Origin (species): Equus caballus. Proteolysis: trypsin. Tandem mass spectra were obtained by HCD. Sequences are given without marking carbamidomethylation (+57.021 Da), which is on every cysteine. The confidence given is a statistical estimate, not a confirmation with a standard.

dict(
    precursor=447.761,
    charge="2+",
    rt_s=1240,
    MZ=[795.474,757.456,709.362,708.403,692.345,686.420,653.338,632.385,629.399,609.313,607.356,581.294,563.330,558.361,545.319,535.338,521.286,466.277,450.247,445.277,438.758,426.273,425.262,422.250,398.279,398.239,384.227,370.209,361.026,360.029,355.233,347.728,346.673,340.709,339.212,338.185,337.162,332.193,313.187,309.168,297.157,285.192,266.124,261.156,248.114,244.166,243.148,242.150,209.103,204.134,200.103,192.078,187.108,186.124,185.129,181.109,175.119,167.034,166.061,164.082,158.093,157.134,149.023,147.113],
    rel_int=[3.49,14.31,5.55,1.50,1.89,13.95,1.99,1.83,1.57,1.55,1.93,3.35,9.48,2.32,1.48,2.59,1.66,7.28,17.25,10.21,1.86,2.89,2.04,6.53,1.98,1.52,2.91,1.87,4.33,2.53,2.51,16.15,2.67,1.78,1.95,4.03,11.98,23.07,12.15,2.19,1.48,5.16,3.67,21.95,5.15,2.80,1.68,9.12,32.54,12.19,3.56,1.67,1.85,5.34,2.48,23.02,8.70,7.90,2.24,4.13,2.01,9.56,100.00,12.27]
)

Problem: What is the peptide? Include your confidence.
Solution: HAGALANLK [near certain, 98%]

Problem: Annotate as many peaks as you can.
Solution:
y1 +K 147.113
y4 +ANL 445.277
y5 +L 558.361
y6 +A 629.399
y7 +G 686.420
y8 +A 757.456
b2 +HA 209.103
b3 +G 266.124
b4 +A 337.162
b5 +L 450.247
b6 +A 521.286
b3-H2O 248.114
a2 181.109
a4 309.168
a5 422.250
precursor-H2O^2 438.758
AGA internal 200.103
GAL internal 242.150
AGAL internal 313.187
ALAN internal 370.209

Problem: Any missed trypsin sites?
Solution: No missed cleavages.

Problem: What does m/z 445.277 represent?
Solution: Peak m/z 445.277 -> y4: the last 4 residues (ANLK), charge 1+.